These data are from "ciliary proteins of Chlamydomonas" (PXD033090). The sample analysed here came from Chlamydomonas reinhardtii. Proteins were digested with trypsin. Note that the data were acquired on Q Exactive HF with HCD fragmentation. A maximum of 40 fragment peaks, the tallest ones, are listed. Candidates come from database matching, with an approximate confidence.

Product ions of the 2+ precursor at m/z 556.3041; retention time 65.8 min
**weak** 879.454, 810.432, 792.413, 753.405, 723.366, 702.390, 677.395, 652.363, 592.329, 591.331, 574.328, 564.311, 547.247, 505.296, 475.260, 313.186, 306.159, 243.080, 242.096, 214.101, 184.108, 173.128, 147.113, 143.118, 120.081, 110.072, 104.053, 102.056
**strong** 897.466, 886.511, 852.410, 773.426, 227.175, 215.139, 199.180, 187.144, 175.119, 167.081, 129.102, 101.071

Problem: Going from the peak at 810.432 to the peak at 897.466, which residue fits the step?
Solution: That is a gap of 87.034, so it matches serine (S) (residue mass 87.032).

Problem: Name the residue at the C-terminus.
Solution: Lysine (K)

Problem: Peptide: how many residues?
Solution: It contains 11 residues.

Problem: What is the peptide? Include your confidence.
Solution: TLSGTFSSALK (firm, 99%)

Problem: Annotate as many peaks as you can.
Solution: 187.144 = a2, 897.466 = y9, 215.139 = b2, 129.102 = y1-H2O, 852.410 = b9, 120.081 = imm. F, 147.113 = y1, 792.413 = y8-H2O, 505.296 = y5, 810.432 = y8, 652.363 = y6, 879.454 = y9-H2O, 753.405 = y7
Looks chimeric with: LLLAQVQATR, charge 2, m/z 556.84; its peaks: 175.119 = y1, 227.175 = b2, 475.260 = y4, 574.328 = y5, 702.390 = y6, 773.426 = y7, 886.511 = y8